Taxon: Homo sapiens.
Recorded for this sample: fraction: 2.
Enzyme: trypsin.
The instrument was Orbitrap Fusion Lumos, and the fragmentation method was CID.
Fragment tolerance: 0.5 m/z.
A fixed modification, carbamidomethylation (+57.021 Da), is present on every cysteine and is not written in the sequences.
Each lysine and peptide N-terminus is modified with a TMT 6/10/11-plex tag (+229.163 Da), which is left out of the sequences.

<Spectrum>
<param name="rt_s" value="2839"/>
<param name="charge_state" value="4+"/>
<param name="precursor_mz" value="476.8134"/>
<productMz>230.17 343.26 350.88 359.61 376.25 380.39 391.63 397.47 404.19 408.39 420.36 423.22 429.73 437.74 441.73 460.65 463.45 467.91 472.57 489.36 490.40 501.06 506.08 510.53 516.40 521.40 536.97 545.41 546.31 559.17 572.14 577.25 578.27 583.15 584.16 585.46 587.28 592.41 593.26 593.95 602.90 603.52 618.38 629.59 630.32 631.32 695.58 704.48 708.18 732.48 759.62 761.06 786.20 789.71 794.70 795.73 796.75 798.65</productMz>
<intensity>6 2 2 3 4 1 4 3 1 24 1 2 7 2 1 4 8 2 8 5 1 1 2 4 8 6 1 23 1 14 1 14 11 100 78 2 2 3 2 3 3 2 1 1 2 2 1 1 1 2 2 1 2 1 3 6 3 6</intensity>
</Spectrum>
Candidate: IKDKNELK 99%
PTMs: only the fixed ones | Molecular formula: C75[13C]16H158N16[15N]4O22 | Calculated mass: 1903.2278 Da | Backbone bonds with an ion: 5 of 7 | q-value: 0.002 | Protein: Unconventional myosin-Ib (MYO1B, O43795) | Residues: 300-307 | Taxon: Homo sapiens
Explained peaks:
* 376.25 = y1
* 489.36 = y2
* 732.48 = y4
* 545.41 = y5++
* 602.90 = y6++
* 350.88 = b2++
* 408.39 = b3++
* 472.57 = parent-H2O++++
* 490.40 = y2 13C